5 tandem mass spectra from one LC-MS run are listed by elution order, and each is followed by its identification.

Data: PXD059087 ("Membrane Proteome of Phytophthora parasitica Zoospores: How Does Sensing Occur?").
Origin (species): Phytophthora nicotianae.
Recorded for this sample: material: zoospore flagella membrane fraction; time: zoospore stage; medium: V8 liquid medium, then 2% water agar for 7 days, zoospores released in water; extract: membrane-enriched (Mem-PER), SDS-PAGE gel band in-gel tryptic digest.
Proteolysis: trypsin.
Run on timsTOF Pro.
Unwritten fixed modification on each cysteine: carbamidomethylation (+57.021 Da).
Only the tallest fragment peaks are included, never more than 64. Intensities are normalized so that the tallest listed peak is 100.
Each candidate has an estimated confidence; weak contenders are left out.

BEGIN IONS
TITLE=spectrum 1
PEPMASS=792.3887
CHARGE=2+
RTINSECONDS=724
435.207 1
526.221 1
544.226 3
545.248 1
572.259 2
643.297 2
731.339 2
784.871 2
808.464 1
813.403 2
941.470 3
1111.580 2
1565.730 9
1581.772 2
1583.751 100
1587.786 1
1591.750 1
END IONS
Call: EVDEAVQQIHGACK
Probability correct: 90%
Other possibilities: nothing close
Peak annotations:
* 435.207 = y4
* 526.221 = b5-H2O
* 544.226 = b5
* 572.259 = y5
* 643.297 = b6
* 813.403 = y7
* 941.470 = y8
* 1111.580 = y10
* 1583.751 = prec

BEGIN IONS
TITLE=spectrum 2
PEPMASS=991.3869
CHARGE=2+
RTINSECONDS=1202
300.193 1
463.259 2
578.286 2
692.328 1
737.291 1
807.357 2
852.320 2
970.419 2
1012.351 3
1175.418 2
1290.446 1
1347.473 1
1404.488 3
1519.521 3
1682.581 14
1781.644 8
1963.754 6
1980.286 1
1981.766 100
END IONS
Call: SLVYDGGDYCDDECSAR
Probability correct: 99%
Other possibilities: nothing close
Peak annotations:
* 300.193 = b3
* 463.259 = b4
* 578.286 = b5
* 692.328 = b7
* 737.291 = y6
* 807.357 = b8
* 852.320 = y7
* 970.419 = b9
* 1012.351 = y8
* 1175.418 = y9
* 1290.446 = y10
* 1347.473 = y11
* 1404.488 = y12
* 1519.521 = y13
* 1682.581 = y14
* 1781.644 = y15
* 1981.766 = prec

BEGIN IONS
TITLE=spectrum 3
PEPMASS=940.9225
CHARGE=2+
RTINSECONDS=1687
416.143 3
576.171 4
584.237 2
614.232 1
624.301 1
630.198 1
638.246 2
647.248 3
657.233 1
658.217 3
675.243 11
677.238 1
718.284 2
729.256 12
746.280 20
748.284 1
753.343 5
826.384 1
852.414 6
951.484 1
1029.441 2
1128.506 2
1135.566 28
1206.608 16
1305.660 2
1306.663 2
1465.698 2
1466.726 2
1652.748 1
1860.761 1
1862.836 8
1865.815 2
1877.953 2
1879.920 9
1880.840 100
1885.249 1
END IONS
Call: NDGECVAPSVVENFESK
Probability correct: 99%
Other possibilities: nothing close
Peak annotations:
* 416.143 = b4
* 576.171 = b5
* 624.301 = y5
* 647.248 = a6
* 657.233 = b6-H2O
* 658.217 = b6-NH3
* 675.243 = b6
* 718.284 = a7
* 729.256 = b7-NH3
* 746.280 = b7
* 753.343 = y6
* 826.384 = y15++
* 852.414 = y7
* 951.484 = y8
* 1029.441 = b10
* 1128.506 = b11
* 1135.566 = y10
* 1206.608 = y11
* 1305.660 = y12
* 1306.663 = y12 iso1
* 1465.698 = y13
* 1880.840 = prec

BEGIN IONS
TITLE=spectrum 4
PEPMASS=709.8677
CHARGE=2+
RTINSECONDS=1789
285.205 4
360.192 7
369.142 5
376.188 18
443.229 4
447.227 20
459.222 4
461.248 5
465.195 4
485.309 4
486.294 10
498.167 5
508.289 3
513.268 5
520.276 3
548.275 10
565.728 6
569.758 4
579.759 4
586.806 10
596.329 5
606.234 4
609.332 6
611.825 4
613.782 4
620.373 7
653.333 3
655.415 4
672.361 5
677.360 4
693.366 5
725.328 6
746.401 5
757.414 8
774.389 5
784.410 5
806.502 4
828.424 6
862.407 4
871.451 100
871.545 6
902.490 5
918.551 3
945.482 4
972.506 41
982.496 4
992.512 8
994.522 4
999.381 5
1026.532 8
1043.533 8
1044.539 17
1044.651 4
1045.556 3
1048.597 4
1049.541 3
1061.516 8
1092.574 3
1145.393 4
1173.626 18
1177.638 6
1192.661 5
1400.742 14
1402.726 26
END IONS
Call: DLFATPQDAELAK
Probability correct: 90%
Other possibilities: nothing close
Peak annotations:
* 376.188 = b3
* 447.227 = b4
* 513.268 = y10-H2O++
* 520.276 = a5
* 548.275 = b5
* 586.806 = y11-H2O++
* 774.389 = y7
* 871.451 = y8
* 972.506 = y9
* 1043.533 = y10

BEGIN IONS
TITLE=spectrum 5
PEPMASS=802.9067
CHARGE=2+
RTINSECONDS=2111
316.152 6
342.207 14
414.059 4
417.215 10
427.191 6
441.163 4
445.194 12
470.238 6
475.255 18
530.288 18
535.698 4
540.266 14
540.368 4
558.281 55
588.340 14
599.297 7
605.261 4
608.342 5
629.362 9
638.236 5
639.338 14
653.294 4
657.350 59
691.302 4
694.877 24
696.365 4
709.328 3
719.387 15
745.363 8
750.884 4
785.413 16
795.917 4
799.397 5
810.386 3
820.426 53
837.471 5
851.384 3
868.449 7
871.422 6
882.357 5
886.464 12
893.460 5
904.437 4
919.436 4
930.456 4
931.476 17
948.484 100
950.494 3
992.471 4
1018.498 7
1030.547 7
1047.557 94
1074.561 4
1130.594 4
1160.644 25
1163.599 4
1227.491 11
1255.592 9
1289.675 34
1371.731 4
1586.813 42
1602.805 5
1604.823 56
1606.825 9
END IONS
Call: SEVELVQTMIDGVGK
Probability correct: 90%
Other possibilities: nothing close
Peak annotations:
* 316.152 = b3
* 342.207 = int VEL
* 427.191 = b4-H2O
* 445.194 = b4
* 475.255 = y5
* 530.288 = a5
* 540.266 = b5-H2O
* 558.281 = b5
* 588.340 = y6
* 639.338 = b6-H2O
* 657.350 = b6
* 694.877 = y13++
* 719.387 = y7
* 750.884 = y14-NH3++
* 785.413 = b7
* 820.426 = y8
* 868.449 = b8-H2O
* 886.464 = b8
* 930.456 = y9-H2O
* 931.476 = y9-NH3
* 948.484 = y9
* 1030.547 = y10-NH3
* 1047.557 = y10
* 1130.594 = b10
* 1160.644 = y11
* 1289.675 = y12
* 1371.731 = y13-NH3
* 1604.823 = prec